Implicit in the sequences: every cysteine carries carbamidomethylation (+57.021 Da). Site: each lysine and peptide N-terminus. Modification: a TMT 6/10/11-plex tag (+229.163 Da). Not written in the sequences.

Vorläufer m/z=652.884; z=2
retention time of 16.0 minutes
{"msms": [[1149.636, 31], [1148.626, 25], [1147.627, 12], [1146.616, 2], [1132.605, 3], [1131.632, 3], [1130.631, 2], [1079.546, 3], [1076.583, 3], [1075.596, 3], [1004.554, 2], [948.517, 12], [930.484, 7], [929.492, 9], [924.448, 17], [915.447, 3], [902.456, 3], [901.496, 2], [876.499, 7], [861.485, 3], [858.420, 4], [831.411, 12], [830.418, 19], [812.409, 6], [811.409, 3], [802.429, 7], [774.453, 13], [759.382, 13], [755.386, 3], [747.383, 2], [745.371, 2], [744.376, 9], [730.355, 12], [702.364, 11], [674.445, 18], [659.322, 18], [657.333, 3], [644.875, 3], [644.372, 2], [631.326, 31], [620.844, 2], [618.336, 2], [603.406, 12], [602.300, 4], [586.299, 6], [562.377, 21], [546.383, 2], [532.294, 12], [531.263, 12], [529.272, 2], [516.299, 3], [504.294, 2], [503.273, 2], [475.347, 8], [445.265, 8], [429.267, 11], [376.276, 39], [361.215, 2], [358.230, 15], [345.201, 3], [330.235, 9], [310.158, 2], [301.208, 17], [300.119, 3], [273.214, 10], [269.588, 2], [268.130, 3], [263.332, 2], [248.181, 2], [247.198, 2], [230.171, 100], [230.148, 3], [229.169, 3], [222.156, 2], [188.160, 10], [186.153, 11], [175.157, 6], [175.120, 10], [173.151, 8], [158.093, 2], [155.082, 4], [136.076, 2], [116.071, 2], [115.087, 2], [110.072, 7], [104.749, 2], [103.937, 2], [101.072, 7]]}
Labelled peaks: 376.28 y1, 475.35 y2, 546.38 y3, 603.41 y4, 674.45 y5, 876.50 y7, 1004.55 y8, 301.21 b1, 429.27 b2, 516.30 b3, 631.33 b4, 702.36 b5, 759.38 b6, 830.42 b7, 929.49 b8, 812.41 b7-18, 273.21 a1, 802.43 a7, 901.50 a8, 644.37 p-17^2+, 101.07 imm. Q, 230.17 cleaved tag, 644.88 p-17^2+ M+1
Rank 1: AQSDAGAVK
Match confidence: 0.99
Mods: only the fixed ones; Formula: C50[13C]8H99N13[15N]2O18; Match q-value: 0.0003; Protein's organism: Homo sapiens; Residues whose order the peaks leave open: none
Looks chimeric with: QSSPDSVK/2 at m/z 653.38, with 445.27 b2, 532.29 b3, 562.38 y3, 744.38 b5, 774.45 y5, 831.41 b6, 861.49 y6, 948.52 y7

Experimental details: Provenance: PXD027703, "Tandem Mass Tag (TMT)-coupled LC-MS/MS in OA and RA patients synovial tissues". Sample from Homo sapiens. Conditions of this sample: run type: fraction series; material: synovial tissue; mixed groups: rheumatoid arthritis pools and osteoarthritis pools; extract: high pH reversed-phase peptide fraction. Enzyme: trypsin. MS/MS on Q Exactive, fragmentation by HCD.